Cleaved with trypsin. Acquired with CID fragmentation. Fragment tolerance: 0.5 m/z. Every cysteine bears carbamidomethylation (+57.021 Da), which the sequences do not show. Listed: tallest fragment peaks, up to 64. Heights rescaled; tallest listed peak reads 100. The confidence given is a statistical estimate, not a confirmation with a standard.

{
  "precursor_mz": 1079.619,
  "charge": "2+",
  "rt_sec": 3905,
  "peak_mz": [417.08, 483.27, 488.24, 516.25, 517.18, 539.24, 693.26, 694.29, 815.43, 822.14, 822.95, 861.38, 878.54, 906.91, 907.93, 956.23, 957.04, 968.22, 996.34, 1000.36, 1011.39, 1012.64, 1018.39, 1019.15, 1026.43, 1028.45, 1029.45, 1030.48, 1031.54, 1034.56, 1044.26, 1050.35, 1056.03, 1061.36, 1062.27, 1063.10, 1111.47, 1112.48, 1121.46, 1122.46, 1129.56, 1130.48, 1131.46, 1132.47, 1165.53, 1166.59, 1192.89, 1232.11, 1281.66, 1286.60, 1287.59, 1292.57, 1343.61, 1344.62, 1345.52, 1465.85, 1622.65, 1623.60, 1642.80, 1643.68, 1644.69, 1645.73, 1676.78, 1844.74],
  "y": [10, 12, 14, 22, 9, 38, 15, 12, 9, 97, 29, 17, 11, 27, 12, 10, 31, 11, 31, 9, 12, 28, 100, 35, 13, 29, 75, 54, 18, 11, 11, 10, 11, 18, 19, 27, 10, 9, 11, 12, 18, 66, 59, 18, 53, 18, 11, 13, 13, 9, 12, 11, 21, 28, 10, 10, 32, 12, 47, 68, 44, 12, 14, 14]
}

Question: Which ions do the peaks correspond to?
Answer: 483.27 (y5); 693.26 (y7); 861.38 (y9); 1029.45 (y11); 1130.48 (y12); 1286.60 (y14); 1343.61 (y15); 1642.80 (y18); 822.14 (y18^2); 878.54 (y19^2); 906.91 (y20^2); 957.04 (y21^2); 516.25 (b5); 815.43 (b8); 1028.45 (b11); 1129.56 (b12); 1111.47 (b12-H2O); 488.24 (a5); 517.18 (b5+i); 1030.48 (y11+i); 1131.46 (y12+i)

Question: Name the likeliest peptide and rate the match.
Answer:
  VFVGLPTTGGVTPAPAPLPAPAK (confidence 0.99)

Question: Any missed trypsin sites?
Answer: No.